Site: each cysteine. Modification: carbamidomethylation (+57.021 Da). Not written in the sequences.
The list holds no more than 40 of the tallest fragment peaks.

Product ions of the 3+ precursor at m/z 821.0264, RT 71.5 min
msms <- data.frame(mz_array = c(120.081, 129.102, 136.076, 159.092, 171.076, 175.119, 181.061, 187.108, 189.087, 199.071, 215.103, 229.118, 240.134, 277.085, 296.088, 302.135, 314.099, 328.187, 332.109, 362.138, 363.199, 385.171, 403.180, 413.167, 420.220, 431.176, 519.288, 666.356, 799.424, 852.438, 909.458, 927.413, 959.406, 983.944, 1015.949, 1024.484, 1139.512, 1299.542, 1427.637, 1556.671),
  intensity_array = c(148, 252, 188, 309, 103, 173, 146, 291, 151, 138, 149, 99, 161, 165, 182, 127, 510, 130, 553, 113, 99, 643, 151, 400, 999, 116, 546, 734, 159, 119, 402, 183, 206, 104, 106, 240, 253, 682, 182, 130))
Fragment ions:
175.12: y1
363.20: y3
420.22: y4
519.29: y5
666.36: y6
852.44: y7
909.46: y8
1024.48: y9
1139.51: y10
1299.54: y11
1427.64: y12
1556.67: y13
959.41: y16^2
1015.95: y17^2
332.11: b3
431.18: b4
927.41: y16-64^2
199.07: b2-18
314.10: b3-18
413.17: b4-18
189.09: a2
403.18: a4
187.11: DV-28 internal
215.10: DV internal
229.12: ID internal
277.09: M(+15.99)E internal
302.14: SDV internal
328.19: DVI internal
362.14: DVM(+15.99) internal
120.08: F immonium
159.09: W immonium
Best match: ESDVIDVM(+15.99)EKCDDGWFVGTSR [99%]
Formula: C103H157N27O39S2
Protein match: Sorbin and SH3 domain-containing protein 2 (SORBS2, O94875)
Taxon: Homo sapiens
Order not fixed by the main ion series: E1-D3, D6-M8, T19-S20

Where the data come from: Sample species: Homo sapiens. Recorded for this sample: clinical group: histologically normal; time: fetal; material: heart; extract: basic reversed-phase peptide fractionation; method: basic reversed-phase fractionation, LTQ Orbitrap Elite; fraction: 19. Enzymatic digestion was performed using trypsin. MS/MS fragmentation: HCD.